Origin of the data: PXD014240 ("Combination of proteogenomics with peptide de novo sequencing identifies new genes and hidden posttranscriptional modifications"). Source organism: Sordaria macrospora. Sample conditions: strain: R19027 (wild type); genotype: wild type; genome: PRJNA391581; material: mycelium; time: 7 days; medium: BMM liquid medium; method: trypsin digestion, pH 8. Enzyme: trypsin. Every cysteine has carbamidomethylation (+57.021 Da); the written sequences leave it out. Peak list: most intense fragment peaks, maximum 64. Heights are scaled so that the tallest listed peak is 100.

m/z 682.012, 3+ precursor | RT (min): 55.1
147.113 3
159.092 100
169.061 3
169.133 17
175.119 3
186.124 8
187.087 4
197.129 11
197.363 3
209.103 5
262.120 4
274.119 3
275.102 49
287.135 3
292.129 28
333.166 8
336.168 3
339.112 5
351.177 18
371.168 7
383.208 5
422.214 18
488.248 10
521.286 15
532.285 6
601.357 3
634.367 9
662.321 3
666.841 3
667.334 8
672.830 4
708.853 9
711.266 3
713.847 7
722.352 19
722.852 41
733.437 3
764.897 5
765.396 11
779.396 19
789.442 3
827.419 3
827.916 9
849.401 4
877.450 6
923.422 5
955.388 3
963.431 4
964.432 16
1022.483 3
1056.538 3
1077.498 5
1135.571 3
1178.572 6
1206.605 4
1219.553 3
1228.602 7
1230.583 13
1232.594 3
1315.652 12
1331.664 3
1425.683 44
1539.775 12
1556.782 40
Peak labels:
292.129: y2 +WS
488.248: y4 +PV
351.177: b3 +NVH
422.214: b4 +A
521.286: b5 +V
634.367: b6 +I
733.437: b7 +V
1228.602: b12
1315.652: b13 +S
722.352: b14++ +Q
1556.782: b15 +L
827.419: b16++ +P
274.119: y2-H2O
333.166: b3-H2O
1425.683: b14-H2O
713.847: b14-NH3++
186.124: a2
169.133: PV-CO internal
197.129: PV internal
209.103: HA internal
383.208: PVW internal
159.092: Imm-W
Putative IDs:
1. NVHAVIVGEHGDSQLPVWS (confidence 99%)
PTMs: none; Formula: C91H138N26O28; Monoisotopic mass: 2043.0174 Da; Matched intensity: 56%; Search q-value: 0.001; From protein: L-lactate dehydrogenase (SMACR_01412, A0A8S8ZVU1); Position in protein: 176-194; Organism: Sordaria macrospora; Stretches of unproven order: N1-H3, G8-D12, W18-S19